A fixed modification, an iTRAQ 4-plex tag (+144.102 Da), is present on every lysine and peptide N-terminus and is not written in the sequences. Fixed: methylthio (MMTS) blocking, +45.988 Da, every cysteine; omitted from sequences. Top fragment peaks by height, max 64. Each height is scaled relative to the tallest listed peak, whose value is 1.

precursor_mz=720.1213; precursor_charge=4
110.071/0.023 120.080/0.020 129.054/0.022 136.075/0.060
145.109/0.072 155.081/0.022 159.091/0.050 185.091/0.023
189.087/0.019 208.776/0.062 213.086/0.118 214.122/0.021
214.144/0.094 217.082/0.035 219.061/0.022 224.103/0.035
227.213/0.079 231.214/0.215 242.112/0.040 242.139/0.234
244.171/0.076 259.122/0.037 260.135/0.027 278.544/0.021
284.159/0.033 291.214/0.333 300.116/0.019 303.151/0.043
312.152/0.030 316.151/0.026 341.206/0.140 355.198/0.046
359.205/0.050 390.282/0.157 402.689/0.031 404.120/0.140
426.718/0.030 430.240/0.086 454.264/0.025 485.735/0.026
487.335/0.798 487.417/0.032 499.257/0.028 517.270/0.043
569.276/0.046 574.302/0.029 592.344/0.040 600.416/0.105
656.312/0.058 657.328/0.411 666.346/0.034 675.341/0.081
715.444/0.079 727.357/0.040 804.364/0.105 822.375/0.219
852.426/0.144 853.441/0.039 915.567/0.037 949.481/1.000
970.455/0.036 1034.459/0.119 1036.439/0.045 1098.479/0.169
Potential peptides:
#1 DVASGTM(ox)PDPGSLVASDTTSLDIPVK, 99%
Modifications: oxidation on M7
Precursor error: -0.3 ppm
Matched intensity: 51%
Observed mass: 2876.456 Da
Fragment assignments:
487.34	y3
657.33	b6-18
291.21	y1
822.38	b7
390.28	y2
1034.46	b9
213.09	int. PD
600.42	y4
804.36	b7-18
430.24	b3
675.34	b6
715.44	y5
244.17	y3^2+
145.11	cleaved tag
359.21	b2
355.20	int. PGSL
517.27	b4
242.11	int. PGS
915.57	y7
970.46	b9-64
224.10	int. PGS-18
217.08	int. DT
574.30	b5
499.26	b4-18
260.14	b1
316.15	int. SLD
454.26	int. PGSLV
185.09	int. PD-28
155.08	int. PG
189.09	int. TS

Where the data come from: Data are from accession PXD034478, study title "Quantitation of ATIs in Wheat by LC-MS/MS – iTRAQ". The study's record names Triticum aestivum and Triticum turgidum subsp. durum. Flour extracted with 50% 1-propanol/Tris/DTT (total extractable protein), acetone precipitation, trypsin digestion, iTRAQ 4-plex labelling, high-pH RP fractionation into 12 fractions, nanoLC on PepMap C18 with Q Exactive HF DDA. The protease used was trypsin. Instrument | Q Exactive HF.